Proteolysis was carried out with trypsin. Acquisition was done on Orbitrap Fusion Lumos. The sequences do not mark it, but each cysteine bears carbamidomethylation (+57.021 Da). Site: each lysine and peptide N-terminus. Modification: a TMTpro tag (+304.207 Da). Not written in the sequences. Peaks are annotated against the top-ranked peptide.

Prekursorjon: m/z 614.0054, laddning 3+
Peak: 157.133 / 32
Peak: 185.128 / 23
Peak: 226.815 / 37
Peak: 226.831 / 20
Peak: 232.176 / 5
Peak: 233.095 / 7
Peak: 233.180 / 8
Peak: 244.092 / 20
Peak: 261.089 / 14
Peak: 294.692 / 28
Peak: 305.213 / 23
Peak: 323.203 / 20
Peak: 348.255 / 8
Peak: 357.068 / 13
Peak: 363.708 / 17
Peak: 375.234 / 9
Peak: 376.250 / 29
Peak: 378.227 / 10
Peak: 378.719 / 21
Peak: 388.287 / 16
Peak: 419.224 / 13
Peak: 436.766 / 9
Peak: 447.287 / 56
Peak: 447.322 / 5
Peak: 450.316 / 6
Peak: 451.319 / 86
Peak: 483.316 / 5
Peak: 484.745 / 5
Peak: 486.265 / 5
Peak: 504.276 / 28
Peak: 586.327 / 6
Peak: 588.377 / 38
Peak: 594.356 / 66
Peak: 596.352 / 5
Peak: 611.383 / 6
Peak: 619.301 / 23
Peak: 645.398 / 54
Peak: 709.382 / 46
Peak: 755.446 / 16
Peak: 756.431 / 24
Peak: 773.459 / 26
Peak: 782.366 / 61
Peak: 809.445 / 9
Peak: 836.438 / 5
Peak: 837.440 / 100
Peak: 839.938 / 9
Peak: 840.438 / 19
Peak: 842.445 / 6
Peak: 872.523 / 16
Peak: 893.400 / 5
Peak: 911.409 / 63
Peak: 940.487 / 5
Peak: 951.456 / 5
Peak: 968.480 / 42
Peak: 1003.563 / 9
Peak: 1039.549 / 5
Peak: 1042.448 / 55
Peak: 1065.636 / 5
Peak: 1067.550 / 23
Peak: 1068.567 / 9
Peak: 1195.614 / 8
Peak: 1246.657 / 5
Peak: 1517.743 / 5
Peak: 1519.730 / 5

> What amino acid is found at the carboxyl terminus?
K, that is, lysine.

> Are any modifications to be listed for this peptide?
Yes. Reportable: deamidation on N4.

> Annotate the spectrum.
451.319 -> y1, 588.377 -> y2, 294.692 -> y2++, 645.398 -> y3, 323.203 -> y3++, 773.459 -> y4, 872.523 -> y5, 436.766 -> y5++, 1003.563 -> y6, 1246.657 -> y8, 376.250 -> b1, 447.287 -> b2, 594.356 -> b3, 709.382 -> b4, 837.440 -> b5, 968.480 -> b6, 1067.550 -> b7, 1195.614 -> b8, 755.446 -> y4-H2O, 756.431 -> y4-NH3, 378.719 -> y4-NH3++, 951.456 -> b6-NH3, 348.255 -> a1, 809.445 -> a5, 940.487 -> a6, 1039.549 -> a7, 244.092 -> N(+0.98)Q internal, 305.213 -> tag ion

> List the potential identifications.
1. AAFN(+0.98)QMVQGHK, very high, 98%

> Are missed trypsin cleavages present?
None.

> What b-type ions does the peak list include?
b1, b2, b3, b4, b5, b6, b7 and b8.

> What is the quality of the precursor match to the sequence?
By calculation the m/z is 614.0059, which means an error of -0.8 ppm.